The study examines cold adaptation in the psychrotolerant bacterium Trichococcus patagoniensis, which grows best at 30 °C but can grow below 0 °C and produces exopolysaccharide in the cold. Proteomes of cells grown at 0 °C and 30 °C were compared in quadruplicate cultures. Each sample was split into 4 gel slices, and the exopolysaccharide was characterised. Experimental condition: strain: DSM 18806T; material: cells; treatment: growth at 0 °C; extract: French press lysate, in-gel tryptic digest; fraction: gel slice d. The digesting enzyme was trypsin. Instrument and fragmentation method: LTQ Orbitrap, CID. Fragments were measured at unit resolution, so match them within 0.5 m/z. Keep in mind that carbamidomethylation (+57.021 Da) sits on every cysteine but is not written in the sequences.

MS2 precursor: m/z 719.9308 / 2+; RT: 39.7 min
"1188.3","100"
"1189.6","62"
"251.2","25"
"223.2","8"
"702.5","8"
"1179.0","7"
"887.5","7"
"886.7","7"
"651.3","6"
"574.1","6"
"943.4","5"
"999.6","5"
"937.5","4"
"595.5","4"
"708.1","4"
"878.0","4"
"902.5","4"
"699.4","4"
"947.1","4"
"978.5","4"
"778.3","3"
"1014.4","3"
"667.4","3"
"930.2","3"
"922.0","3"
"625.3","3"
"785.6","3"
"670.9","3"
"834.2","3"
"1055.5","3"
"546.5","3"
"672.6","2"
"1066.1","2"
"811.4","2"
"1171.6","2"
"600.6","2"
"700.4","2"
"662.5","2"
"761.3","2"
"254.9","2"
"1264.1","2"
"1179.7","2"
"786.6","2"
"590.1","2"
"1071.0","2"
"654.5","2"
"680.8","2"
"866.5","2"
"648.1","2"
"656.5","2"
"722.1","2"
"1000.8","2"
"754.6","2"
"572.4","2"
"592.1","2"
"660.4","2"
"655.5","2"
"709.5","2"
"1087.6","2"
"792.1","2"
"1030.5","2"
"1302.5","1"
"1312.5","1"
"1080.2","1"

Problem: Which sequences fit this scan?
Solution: HLPLLSLYQINK
Chance of being right: 0.99

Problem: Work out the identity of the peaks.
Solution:
778.3 y6
978.5 y8 +LS
1188.3 y10 +PL
651.3 y11++ +L
251.2 b2 +HL
937.5 b8
761.3 y6-NH3
1171.6 y10-NH3
223.2 a2

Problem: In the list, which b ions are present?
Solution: b2 and b8.